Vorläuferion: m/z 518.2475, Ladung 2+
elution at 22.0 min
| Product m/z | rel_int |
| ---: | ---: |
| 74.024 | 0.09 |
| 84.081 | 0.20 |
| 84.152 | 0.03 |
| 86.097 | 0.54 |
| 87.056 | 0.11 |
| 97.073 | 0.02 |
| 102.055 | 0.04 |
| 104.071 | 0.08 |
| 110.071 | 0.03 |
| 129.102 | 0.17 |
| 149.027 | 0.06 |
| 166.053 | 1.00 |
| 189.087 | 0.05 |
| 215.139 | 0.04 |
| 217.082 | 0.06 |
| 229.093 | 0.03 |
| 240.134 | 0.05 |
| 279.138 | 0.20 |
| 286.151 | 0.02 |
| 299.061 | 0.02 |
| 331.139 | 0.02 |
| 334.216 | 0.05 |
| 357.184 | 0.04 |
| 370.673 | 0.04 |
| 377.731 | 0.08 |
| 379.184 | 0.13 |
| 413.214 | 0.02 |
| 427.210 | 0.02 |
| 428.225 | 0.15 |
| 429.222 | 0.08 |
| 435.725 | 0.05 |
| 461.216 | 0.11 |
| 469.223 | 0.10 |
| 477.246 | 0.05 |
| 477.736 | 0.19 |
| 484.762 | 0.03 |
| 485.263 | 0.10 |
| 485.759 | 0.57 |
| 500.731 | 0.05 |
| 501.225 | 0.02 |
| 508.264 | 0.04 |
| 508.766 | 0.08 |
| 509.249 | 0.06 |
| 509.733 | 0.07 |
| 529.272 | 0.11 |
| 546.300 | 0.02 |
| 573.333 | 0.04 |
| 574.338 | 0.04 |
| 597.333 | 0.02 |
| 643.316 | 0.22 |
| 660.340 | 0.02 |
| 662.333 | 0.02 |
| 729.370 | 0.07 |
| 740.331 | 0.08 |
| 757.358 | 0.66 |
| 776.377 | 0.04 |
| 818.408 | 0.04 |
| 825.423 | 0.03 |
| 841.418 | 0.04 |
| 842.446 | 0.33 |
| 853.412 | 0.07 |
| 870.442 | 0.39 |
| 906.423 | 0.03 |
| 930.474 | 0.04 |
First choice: REAATNNLM[+15.9949]
Match probability: 99%
Chemical formula: C40H70N14O16S; Monoisotopic mass: 1034.4815 Da; Precursor error: -1.0 ppm; Intensity explained: 60%
Marked peaks:
166.053	y1
757.358	b7
86.097	imm L/I
870.442	b8
842.446	a8
643.316	b6
279.138	y2
428.225	b4
379.184	b7++
87.056	imm N
529.272	b5
740.331	b7-NH3
509.733	parent-NH3++
853.412	b8-NH3
435.725	b8++
370.673	b7-NH3++
357.184	b3
102.055	imm E
215.139	y2-CH4SO
229.093	int NN
286.151	b2
427.210	b8-NH3++

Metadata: Source organism: Homo sapiens. Enzyme: none (no digestion step). Peptides were fragmented with HCD and the spectra were recorded on Q Exactive.